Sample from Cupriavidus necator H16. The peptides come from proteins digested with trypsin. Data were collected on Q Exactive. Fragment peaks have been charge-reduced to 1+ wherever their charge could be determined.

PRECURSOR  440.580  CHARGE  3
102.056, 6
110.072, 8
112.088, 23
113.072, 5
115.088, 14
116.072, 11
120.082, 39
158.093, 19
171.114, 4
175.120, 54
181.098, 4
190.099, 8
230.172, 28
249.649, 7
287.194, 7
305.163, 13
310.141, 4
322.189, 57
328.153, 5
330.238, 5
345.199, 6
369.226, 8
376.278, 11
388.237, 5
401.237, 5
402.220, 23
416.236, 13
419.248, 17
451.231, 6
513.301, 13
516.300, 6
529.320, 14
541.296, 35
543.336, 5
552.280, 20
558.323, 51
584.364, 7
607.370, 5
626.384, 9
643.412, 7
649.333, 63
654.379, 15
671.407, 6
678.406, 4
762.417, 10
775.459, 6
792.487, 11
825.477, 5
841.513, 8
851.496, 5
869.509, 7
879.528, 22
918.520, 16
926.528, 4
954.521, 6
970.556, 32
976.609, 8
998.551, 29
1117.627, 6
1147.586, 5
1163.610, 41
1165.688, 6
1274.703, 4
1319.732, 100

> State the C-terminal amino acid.
Arginine (R)

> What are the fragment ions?
- immonium E, 102.056
- immonium R-NH3, 112.088
- immonium F, 120.082
- y1-NH3, 158.093
- y1, 175.120
- whole tag, 230.172
- b1, 287.194
- y2-NH3, 305.163
- PTE-H2O internal, 310.141
- y2, 322.189
- PTE internal, 328.153
- b2, 402.220
- y3, 451.231
- b3-NH3, 541.296
- y4, 552.280
- b3, 558.323
- a4, 643.412
- y5, 649.333
- b4-NH3, 654.379
- b4, 671.407
- y6, 762.417
- a6, 841.513
- b6-H2O, 851.496
- b6, 869.509
- y7, 918.520
- a7, 970.556
- b7, 998.551
- parent, 1319.732

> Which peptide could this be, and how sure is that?
- [TMT6plex]-GDRLPTEFR (0.99)

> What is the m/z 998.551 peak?
Assignment for m/z 998.551: b7, i.e. the first 7 residues (GDRLPTE), charge 1+.

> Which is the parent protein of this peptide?
Hypothetical membrane associated protein (H16_A0407, Q0KEL4), residues 58 to 66.